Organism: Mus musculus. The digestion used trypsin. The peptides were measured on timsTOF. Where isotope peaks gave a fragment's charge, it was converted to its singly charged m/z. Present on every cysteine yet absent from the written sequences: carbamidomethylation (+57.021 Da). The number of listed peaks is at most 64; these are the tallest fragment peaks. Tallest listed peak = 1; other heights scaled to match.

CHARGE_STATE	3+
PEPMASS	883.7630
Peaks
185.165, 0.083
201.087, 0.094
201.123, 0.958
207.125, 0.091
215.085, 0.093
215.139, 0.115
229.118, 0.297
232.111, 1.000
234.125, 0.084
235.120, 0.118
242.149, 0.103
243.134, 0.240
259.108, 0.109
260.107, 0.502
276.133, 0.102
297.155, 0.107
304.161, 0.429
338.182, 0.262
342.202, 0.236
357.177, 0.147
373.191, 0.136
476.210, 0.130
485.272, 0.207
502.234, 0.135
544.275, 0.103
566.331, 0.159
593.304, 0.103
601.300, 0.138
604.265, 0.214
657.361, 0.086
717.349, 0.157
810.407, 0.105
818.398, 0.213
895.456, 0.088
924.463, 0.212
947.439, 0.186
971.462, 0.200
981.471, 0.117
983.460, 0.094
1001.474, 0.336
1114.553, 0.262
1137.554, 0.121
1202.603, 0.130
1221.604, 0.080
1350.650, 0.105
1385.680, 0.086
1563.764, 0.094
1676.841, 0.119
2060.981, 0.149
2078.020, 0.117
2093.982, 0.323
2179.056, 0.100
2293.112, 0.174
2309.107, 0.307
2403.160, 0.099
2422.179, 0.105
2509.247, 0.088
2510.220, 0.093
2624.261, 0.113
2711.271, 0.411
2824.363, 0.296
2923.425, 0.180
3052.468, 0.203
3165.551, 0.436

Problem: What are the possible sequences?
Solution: DIQNTQCLLNVEHLSASCPHVTL 99%

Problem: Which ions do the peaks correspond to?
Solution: 201.123 -> a2 | 215.139 -> y2-18 | 229.118 -> b2 | 338.182 -> int(HLS) | 357.177 -> b3 | 566.331 -> y5 | 971.462 -> y9 | 1221.604 -> y11 | 1350.650 -> y12 | 1563.764 -> y14 | 1676.841 -> y15 | 2060.981 -> y18-17 | 2078.020 -> y18 | 2179.056 -> y19 | 2293.112 -> y20 | 2403.160 -> y21-18